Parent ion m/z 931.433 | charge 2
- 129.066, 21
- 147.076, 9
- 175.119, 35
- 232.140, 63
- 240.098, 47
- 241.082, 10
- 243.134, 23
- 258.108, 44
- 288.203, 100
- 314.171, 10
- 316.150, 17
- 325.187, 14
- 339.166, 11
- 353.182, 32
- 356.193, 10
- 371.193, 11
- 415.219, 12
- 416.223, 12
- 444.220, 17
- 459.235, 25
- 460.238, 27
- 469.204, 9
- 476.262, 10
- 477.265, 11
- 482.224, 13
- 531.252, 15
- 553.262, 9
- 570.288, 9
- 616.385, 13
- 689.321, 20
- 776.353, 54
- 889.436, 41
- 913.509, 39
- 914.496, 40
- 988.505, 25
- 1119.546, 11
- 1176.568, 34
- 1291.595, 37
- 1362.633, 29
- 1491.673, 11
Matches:
- EQLEAN(+0.98)GMVISGTSPDGR - firm
Mods: deamidation on N6
Formula: C75H124N22O31S
Matched intensity: 60%
Backbone bonds with an ion: 14 of 17
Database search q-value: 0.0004
From protein: CTP synthase (pyrG, P65923)
Residues the ladder does not order: E1-Q2, G12-T13, P15-D16
Peak identities: 175.119 y1, 232.140 y2, 240.098 b2-H2O, 241.082 b2-NH3, 243.134 internal LE, 258.108 b2, 314.171 internal LEA, 353.182 b3-H2O, 371.193 b3, 444.220 y4, 482.224 b4-H2O, 531.252 y5, 553.262 b5-H2O, 689.321 y7, 776.353 y8, 889.436 y9, 988.505 y10, 1119.546 y11, 1176.568 y12, 1291.595 y13, 1362.633 y14, 1491.673 y15

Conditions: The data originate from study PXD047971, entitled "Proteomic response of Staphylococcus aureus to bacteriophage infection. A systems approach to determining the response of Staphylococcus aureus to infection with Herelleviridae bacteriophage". Sample species: Staphylococcus aureus. Recorded for this sample: strain: SA191REV (sequence type 239); material: cells; medium: LB. Digestion enzyme: trypsin. For these measurements the instrument was Q Exactive HF.